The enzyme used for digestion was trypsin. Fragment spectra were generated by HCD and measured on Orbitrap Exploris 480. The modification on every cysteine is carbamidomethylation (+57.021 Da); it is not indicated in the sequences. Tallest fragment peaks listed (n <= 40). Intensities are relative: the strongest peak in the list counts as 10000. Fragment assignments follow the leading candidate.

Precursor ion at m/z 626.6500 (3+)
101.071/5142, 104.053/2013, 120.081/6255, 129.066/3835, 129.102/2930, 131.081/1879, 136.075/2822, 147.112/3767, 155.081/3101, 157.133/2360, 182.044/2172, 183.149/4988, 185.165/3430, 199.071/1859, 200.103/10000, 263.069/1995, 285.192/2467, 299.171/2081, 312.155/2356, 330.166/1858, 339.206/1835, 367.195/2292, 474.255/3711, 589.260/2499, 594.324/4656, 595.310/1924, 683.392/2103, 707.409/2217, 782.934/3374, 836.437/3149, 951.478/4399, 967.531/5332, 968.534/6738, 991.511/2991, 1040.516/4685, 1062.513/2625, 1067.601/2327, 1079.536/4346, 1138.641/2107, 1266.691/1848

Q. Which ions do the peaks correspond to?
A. y1 +K = 147.112, y5 = 594.324, y6 +I = 707.409, y8 +DE = 951.478, y9 +Q = 1079.536, b3 +ESL = 330.166, b5 +MQ = 589.260, y1-H2O = 129.102, y9-NH3 = 1062.513, b2-H2O = 199.071, b3-H2O = 312.155, imm. Q = 101.071, imm. M = 104.053, imm. Y = 136.075

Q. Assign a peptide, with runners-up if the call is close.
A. ESLMQPIQDEIYNAVK [confident, 99%]

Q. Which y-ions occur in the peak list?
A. y1, y5, y6, y8 and y9.

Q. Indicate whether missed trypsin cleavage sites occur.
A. None were missed.